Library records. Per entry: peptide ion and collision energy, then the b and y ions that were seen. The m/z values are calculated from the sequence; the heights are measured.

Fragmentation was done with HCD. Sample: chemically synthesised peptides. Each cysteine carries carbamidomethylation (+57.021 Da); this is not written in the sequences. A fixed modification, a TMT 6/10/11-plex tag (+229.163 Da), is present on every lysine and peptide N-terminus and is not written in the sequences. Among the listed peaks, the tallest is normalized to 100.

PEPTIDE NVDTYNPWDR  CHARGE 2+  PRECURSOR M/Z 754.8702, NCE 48
175.119=100 y1 | 290.146=8 y2 | 344.164=3 y5^2+ | 344.213=63 b1 | 443.282=20 b2 | 476.225=4 y3
558.308=88 b3 | 573.278=19 y4 | 659.356=37 b4 | 687.321=4 y5 | 822.419=10 b5 | 850.384=3 y6
936.462=8 b6 | 951.432=7 y7

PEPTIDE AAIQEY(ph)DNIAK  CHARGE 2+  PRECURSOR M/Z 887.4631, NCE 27
301.207=61 b1 | 372.244=68 b2 | 376.276=85 y1 | 447.313=63 y2 | 485.328=100 b3 | 560.397=15 y3
613.387=35 b4 | 645.302=2 y8^2+ | 674.440=81 y4 | 701.844=1 y9^2+ | 737.363=2 y10^2+ | 742.430=23 b5
789.467=9 y5 | 985.459=5 b6 | 1032.496=12 y6 | 1100.486=37 b7 | 1161.539=11 y7 | 1214.529=7 b8
1289.598=5 y8 | 1327.613=13 b9 | 1398.650=17 b10 | 1402.682=13 y9 | 1473.719=12 y10

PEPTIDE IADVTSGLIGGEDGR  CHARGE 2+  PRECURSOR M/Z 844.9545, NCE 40
175.119=14 y1 | 232.140=100 y2 | 343.254=28 b1 | 347.167=14 y3 | 414.291=13 b2 | 476.210=1 y4
529.318=67 b3 | 533.231=4 y5 | 590.253=9 y6 | 628.387=14 b4 | 703.337=4 y7 | 729.434=7 b5
816.466=6 b6 | 873.488=25 b7 | 960.474=6 y10 | 986.572=12 b8 | 1061.522=8 y11 | 1099.656=2 b9
1160.591=20 y12 | 1275.618=4 y13 | 1346.655=10 y14 | 1457.769=1 b13

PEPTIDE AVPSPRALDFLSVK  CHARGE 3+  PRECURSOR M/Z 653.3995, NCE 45
301.207=100 b1 | 376.276=76 y1 | 400.276=95 b2 | 419.261=14 b6^2+ | 454.779=3 b7^2+ | 475.344=22 y2
497.328=7 b3 | 562.376=48 y3 | 568.835=36 b9^2+ | 584.361=56 b4 | 642.369=6 b10^2+ | 675.460=16 y4
742.427=4 b12^2+ | 779.961=8 y12^2+ | 822.529=28 y5 | 837.514=4 b6 | 908.552=4 b7 | 937.556=12 y6
1050.640=7 y7 | 1121.677=8 y8 | 1136.662=15 b9 | 1283.731=4 b10

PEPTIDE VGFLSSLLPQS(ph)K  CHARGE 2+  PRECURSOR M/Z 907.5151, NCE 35
329.239=40 b1 | 376.276=55 y1 | 386.260=18 b2 | 533.328=35 b3 | 646.413=37 b4 | 733.445=24 b5
768.385=19 y4 | 820.477=35 b6 | 933.561=65 b7 | 1046.645=100 b8

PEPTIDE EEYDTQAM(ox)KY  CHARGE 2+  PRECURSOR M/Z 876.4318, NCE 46
359.213=55 b1 | 488.255=62 b2 | 539.339=18 y2 | 651.319=19 b3 | 766.346=100 b4 | 867.393=23 b5
995.452=23 b6 | 1066.489=10 b7

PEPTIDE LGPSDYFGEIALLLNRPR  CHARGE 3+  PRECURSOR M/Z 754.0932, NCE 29
175.119=12 y1 | 214.640=2 y3^2+ | 271.662=4 y4^2+ | 272.172=31 y2 | 328.204=4 y5^2+ | 343.254=41 b1
384.746=10 y6^2+ | 400.276=19 b2 | 428.273=4 y3 | 441.288=9 y7^2+ | 476.806=10 y8^2+ | 533.348=37 y9^2+
542.316=11 y4 | 584.361=2 b4 | 597.870=4 y10^2+ | 626.380=5 y11^2+ | 655.400=17 y5 | 699.387=78 b5
699.914=6 y12^2+ | 768.484=22 y6 | 781.446=97 y13^2+ | 838.960=4 y14^2+ | 862.451=60 b6 | 881.568=21 y7
931.002=29 y16^2+ | 952.605=25 y8 | 959.513=100 y17^2+ | 995.054=27 b16^2+ | 1009.519=25 b7 | 1043.580=18 b17^2+
1065.689=5 y9 | 1066.541=25 b8 | 1195.583=90 b9 | 1251.753=7 y11 | 1308.667=11 b10 | 1379.704=16 b11
1492.788=7 b12

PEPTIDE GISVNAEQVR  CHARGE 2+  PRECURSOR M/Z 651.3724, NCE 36
175.119=100 y1 | 287.192=34 b1 | 400.276=39 b2 | 402.246=28 y3 | 487.308=55 b3 | 586.376=44 b4
700.419=69 b5 | 716.369=15 y6 | 771.456=46 b6 | 815.437=15 y7 | 900.499=80 b7 | 902.469=60 y8
1015.553=33 y9 | 1028.557=53 b8

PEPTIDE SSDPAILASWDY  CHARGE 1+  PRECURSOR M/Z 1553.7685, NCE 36
317.202=6 b1 | 404.234=8 b2 | 519.261=100 b3 | 616.314=9 b4 | 687.351=49 b5 | 800.435=30 b6
913.519=16 b7 | 984.556=8 b8 | 1071.588=2 b9